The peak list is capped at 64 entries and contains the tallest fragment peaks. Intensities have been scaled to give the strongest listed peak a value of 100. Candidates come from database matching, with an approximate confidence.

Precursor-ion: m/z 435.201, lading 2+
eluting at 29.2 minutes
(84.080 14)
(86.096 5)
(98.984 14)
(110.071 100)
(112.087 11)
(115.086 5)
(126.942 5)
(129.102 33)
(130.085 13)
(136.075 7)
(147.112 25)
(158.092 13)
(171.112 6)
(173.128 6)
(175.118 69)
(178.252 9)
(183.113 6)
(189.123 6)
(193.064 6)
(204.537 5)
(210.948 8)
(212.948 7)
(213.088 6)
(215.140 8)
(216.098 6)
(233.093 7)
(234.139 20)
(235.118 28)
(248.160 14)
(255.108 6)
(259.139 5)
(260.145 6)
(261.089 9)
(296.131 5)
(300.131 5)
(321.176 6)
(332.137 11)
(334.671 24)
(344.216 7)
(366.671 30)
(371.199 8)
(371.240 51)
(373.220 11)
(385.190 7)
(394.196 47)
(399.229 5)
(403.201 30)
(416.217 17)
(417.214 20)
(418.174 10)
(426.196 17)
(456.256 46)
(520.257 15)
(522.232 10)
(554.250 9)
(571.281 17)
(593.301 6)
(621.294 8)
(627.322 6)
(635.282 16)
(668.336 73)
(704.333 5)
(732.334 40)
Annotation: 175.118 = y(1), 373.220 = y(3), 520.257 = y(4), 635.282 = y(5), 732.334 = y(6), 366.671 = y(6)^2+, 235.118 = b(2), 158.092 = y(1)-NH3, 259.139 = y(2)-NH3, 456.256 = y(4)-CH4SO, 571.281 = y(5)-CH4SO, 668.336 = y(6)-CH4SO, 334.671 = y(6)-CH4SO^2+, 332.137 = b(3)-H2O, 403.201 = prec-CH4SO^2+, 426.196 = prec-H2O^2+, 110.071 = imm. H, 112.087 = imm. R-NH3
Suggested sequence: HPDM(+15.99)PTR
Posterior probability: 0.99
PTMs: oxidation on M4
Formula: C35H56N12O12S
Intensity explained: 53%
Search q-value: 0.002
Measured neutral mass: 868.387 Da
Order not shown by the fragments: P5-T6

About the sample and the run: Yeast (Saccharomyces cerevisiae) strains expressing HA-tagged Tom40 or a Tom40-18 variant were compared with a pdr5-deletion strain carrying the empty p426-ADH vector, four replicates each. The design likely probes proteins associated with the mitochondrial outer membrane translocase Tom40. Conditions of this sample: organism: Saccharomyces cerevisiae. Cleaved with trypsin. Frag. method: HCD.